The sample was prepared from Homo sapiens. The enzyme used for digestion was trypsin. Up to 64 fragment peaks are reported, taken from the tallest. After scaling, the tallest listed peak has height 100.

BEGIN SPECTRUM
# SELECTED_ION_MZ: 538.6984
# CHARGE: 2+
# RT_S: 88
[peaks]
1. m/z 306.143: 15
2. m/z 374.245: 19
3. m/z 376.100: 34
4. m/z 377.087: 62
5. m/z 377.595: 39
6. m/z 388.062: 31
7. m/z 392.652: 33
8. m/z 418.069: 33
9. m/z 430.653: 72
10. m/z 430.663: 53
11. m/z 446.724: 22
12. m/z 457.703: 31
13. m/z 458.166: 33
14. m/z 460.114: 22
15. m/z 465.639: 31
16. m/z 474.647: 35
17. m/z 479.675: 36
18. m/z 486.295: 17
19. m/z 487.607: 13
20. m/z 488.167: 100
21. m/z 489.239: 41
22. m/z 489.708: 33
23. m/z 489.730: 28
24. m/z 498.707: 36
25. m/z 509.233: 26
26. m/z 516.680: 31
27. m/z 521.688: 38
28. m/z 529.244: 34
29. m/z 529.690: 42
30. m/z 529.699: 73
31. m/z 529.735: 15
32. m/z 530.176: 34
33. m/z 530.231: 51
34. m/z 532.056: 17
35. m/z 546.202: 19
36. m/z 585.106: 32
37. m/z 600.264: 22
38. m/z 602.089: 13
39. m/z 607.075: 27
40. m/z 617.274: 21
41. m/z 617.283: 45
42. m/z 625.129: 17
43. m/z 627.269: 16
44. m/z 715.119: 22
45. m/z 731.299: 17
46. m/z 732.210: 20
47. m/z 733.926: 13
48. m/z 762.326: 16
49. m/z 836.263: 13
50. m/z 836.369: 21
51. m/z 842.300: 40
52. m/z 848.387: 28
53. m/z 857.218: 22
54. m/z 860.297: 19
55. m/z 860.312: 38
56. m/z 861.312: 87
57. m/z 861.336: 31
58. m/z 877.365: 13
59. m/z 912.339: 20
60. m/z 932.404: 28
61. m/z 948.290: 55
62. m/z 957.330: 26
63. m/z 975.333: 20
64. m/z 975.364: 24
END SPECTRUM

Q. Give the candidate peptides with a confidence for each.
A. TDY(ph)Y(ph)ARK
Confidence: 99%

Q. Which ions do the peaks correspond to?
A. y3 at 374.245; y5(2+) at 430.663; b3 at 460.114; b6(2+) at 465.639; y6(2+) at 488.167; precursor-98(2+) at 489.708; precursor-18(2+) at 529.690; precursor-17(2+) at 530.176; y4-17 at 600.264; DY(ph)Y(ph) internal at 602.089; y4 at 617.283; y5 at 860.312; y6-18 at 957.330; y6 at 975.333

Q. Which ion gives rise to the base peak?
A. The identity of the m/z 488.167 peak is y6(2+): the last 6 residues (DYYARK), charge 2+.

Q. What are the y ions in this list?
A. y3, y4, y5 and y6.